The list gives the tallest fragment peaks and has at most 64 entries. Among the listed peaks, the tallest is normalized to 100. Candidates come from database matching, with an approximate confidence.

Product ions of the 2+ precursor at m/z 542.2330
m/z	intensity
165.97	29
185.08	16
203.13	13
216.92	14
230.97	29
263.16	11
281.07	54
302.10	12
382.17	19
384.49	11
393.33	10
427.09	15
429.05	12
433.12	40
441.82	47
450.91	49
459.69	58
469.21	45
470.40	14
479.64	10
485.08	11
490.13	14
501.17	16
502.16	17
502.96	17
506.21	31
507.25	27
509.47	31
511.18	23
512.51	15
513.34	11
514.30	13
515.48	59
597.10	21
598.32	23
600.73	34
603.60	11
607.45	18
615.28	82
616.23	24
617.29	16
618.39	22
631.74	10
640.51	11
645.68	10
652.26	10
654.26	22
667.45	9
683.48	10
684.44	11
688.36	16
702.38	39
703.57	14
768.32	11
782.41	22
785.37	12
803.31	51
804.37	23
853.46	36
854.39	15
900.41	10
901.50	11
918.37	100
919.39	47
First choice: DDAKNASTDF
Confidence in the match: 99%
Formula: C44H66N12O20 | Calculated monoisotopic mass: 1082.4516 Da | Precursor error: -0.2 ppm | Share of listed intensity explained: 50% | Bonds covered: 7 of 9 | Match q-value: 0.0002 | Neutral mass: 1082.451 Da | Stretches of unproven order: N5-A6
Marked peaks: {"165.97": "y(1)", "281.07": "y(2)", "382.17": "y(3)", "469.21": "y(4)", "654.26": "y(6)", "782.41": "y(7)", "853.46": "y(8)", "230.97": "b(2)", "302.10": "b(3)", "615.28": "b(6)", "702.38": "b(7)", "803.31": "b(8)", "918.37": "b(9)", "459.69": "b(9)++", "785.37": "b(8)-H2O", "900.41": "b(9)-H2O", "203.13": "a(2)", "470.40": "y(4) M+1", "616.23": "b(6) M+1", "703.57": "b(7) M+1", "804.37": "b(8) M+1", "854.39": "y(8) M+1", "919.39": "b(9) M+1"}

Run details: Species sampled: Schizosaccharomyces pombe OY26. The study compares proteases alternative to trypsin (elastase, AspN, GluC, chymotrypsin, proteinase K), alone or in sequential digestion with trypsin, for protein identification and sequence coverage in fission yeast whole cell lysates. The runs deposited here are replicate digests of one lysate with AspN or GluC. Conditions of this sample: strain: oy26; material: whole cell lysate; extract: in-gel digest with AspN. The proteins had been digested by Asp-N. MS/MS on LTQ Orbitrap Elite, fragmentation by CID. Fragment masses are of low resolution, good to about 0.5 m/z.